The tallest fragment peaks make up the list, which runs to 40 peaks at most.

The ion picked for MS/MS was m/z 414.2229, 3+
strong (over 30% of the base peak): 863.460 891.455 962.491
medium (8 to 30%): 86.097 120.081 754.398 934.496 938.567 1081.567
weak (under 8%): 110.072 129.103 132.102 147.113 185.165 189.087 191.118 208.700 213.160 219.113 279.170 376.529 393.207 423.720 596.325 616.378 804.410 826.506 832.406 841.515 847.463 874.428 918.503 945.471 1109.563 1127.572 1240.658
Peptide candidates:
1) RPRADTGHAFL | 99%
Elemental formula: C54H85N19O15
Calculated mass: 1239.6473 Da
Mass error: -0.3 ppm
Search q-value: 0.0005
From protein: Nuclear receptor corepressor 2 (NCOR2, Q9Y618)
Protein's organism: Homo sapiens
Order not shown by the fragments: R1-D5, T6-G7
Interpreted peaks:
b8	891.455
b9	962.491
a8	863.460
imm F	120.081
a9	934.496
a10	1081.567
imm L/I	86.097
b7	754.398
b5	596.325
imm H	110.072
precursor	1240.658
y2	279.170
b8-NH3	874.428
y1	132.102
b10	1109.563
internal-AF-CO	191.118
b9-NH3	945.471
internal-AF	219.113

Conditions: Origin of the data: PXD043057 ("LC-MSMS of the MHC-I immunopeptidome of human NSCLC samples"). Sample from Homo sapiens. These peptides were analyzed without prior protease digestion. The mass spectrometer was orbitrap.